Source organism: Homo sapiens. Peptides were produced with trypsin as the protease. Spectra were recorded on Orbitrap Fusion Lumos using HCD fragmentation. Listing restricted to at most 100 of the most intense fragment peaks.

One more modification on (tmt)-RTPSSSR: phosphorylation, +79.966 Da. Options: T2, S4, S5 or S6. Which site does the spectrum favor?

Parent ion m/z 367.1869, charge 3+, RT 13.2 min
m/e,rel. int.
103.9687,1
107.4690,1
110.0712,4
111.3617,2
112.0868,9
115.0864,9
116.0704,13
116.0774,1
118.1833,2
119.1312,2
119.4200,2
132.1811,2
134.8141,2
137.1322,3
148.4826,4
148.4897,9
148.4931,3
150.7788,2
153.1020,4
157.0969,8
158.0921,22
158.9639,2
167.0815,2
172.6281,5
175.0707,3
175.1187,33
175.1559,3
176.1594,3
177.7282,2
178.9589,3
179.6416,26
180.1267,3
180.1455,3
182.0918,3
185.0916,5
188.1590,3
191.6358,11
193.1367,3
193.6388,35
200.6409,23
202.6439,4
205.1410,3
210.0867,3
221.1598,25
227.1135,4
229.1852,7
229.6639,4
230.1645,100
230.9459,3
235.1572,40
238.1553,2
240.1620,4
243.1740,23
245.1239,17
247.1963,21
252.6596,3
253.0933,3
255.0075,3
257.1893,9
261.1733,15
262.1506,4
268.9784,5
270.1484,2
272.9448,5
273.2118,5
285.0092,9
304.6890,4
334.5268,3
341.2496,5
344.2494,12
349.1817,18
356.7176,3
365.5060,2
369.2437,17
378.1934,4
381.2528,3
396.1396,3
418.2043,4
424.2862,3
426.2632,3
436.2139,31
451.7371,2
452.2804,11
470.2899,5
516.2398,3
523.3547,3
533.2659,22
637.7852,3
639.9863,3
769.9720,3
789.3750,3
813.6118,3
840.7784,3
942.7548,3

It sits on T2: (tmt)-RT(ph)PSSSR. When tested against y4 at 436.2139 and y5 at 533.2659, the placement at T2 holds and the placement at S4 does not. The assignment to T2 agrees with y3 at 349.1817, y4 at 436.2139 and y5 at 533.2659, while the assignment to S5 does not. ion(s): y3 at 349.1817, y4 at 436.2139 and y5 at 533.2659 | fits: T2 | does not fit: S6.

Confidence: near certain
What each peak is:
m/z 235.1572: b2-98^2+
m/z 193.6388: b1^2+
m/z 175.1187: y1
m/z 436.2139: y4
m/z 533.2659: y5
m/z 158.0921: y1-17
m/z 349.1817: y3
m/z 245.1239: y2-17
m/z 112.0868: imm(R-17)
m/z 418.2043: y4-18
m/z 262.1506: y2
m/z 334.5268: p-98^3+
m/z 516.2398: y5-17